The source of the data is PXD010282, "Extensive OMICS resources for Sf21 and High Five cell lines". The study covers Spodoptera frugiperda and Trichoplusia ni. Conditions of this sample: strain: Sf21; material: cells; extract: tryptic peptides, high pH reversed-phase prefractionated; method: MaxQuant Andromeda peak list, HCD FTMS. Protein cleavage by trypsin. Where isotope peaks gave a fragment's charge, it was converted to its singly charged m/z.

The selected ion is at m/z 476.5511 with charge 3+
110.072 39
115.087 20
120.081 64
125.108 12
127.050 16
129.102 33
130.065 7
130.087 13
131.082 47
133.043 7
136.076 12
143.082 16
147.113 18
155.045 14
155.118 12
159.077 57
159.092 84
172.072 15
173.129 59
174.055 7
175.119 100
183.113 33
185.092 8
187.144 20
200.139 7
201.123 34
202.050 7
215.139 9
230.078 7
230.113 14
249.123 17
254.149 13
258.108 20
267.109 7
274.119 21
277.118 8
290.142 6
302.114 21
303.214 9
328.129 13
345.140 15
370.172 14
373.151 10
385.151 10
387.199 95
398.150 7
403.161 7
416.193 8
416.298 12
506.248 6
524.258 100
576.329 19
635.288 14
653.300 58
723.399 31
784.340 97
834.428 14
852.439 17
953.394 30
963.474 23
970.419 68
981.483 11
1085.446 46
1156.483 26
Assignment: LSAADWMEHPDR
Reliability: 99%
Modifications: none
Chemical formula: C61H90N18O20S
Calculated mass: 1426.6299 Da
Error: +1.1 ppm
Bond coverage: 10 of 11
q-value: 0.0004
Observed mass: 1426.631 Da
Interpreted peaks:
175.119	y1
290.142	y2
387.199	y3
524.258	y4
653.300	y5
784.340	y6
970.419	y7
1085.446	y8
1156.483	y9
201.123	b2
370.172	y3-NH3
506.248	y4-H2O
635.288	y5-H2O
953.394	y7-NH3
183.113	b2-H2O
254.149	b3-H2O
173.129	a2
115.087	AA-CO internal
131.082	SA-CO internal
143.082	AA internal
159.077	SA internal
230.113	SAA internal
258.108	AAD internal
267.109	EH internal
274.119	DW-CO internal
302.114	DW internal
345.140	SAAD internal
373.151	ADW internal
398.150	MEH internal
110.072	immonium H
159.092	immonium W